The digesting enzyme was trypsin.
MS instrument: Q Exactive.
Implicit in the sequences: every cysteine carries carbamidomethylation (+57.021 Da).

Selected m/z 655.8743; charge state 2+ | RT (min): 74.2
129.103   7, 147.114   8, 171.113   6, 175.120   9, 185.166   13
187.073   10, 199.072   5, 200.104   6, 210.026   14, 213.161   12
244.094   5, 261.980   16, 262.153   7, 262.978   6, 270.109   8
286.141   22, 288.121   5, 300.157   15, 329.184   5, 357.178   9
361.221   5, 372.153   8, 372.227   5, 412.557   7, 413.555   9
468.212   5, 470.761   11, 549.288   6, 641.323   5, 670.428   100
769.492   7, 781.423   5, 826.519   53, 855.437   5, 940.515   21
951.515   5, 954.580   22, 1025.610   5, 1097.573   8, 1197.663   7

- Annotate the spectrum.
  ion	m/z
b2	171.113
y1	175.120
internal IV-CO	185.166
internal DA	187.073
internal AQ	200.104
internal IV	213.161
internal GDA	244.094
y2	262.153
b3	286.141
a4	329.184
b4	357.178
y3	361.221
internal GDAQ	372.153
b5-NH3	468.212
b7	641.323
y6	670.428
y7	769.492
y8	826.519
y9	954.580
y10	1025.610
y12	1197.663

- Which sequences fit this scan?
  IGDAQGVPIVVSR
Posterior probability: 0.99
Other possibilities: none in contention